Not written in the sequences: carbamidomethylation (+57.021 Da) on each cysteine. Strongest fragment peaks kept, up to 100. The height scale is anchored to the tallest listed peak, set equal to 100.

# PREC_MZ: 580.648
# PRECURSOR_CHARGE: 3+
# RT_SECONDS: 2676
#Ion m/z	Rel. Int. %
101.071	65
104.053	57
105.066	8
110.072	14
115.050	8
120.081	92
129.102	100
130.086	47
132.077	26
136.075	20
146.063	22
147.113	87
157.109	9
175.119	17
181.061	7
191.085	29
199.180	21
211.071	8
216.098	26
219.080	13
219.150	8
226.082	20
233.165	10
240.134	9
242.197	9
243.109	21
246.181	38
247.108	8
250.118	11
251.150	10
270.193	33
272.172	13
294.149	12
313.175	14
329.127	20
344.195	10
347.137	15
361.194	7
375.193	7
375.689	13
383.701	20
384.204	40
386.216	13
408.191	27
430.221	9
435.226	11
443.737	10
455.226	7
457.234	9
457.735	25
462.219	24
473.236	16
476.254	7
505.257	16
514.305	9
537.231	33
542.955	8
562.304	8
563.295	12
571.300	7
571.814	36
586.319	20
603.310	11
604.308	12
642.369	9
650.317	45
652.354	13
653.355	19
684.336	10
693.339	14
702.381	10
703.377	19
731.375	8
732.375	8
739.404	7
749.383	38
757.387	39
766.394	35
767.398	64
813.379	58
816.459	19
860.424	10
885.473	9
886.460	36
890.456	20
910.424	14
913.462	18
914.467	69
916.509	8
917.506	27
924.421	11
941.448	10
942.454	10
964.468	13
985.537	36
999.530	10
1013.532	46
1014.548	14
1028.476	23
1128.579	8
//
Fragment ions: y1+ = 175.12; y2+ = 272.17; y3+ = 386.22; y4+ = 514.31; y5+ = 642.37; y6+ = 757.39; y8+ = 999.53; y9+ = 1128.58; y11++ = 693.34; y12+++ = 505.26; y13+++ = 542.96; y1-H2O+ = 157.11; y5-NH3++ = 313.18; y11-H2O++ = 684.34; a2+ = 199.18; immonium Q = 101.07
Rank 1: LLKEQEIEDQKNPR
Confidence: 90%
Also possible: none in contention
Molecular formula: C74H126N22O26
Theoretical neutral mass: 1738.9214 Da
Matched intensity: 13%
From protein: Serine palmitoyltransferase 1 (Sptlc1, O35704)
Position in protein: 220-233
Species: Mus musculus
Residues whose order the peaks leave open: E4-Q5, I7-E8
Probable co-eluting peptide: MSQYLENM(ox)K (2+), giving y1+ = 147.11; b2+ = 219.08; y2+ = 294.15; b3+ = 347.14; y3+ = 408.19; y4+ = 537.23; y5+ = 650.32; y6+ = 813.38; y7+ = 941.45; y8+ = 1028.48

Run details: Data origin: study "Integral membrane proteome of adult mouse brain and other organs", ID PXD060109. The sample analysed here came from Mus musculus. Sample conditions: genotype: wild type; material: kidney; extract: integral membrane fraction (carbonate-extracted); time: adult. Proteolysis: trypsin.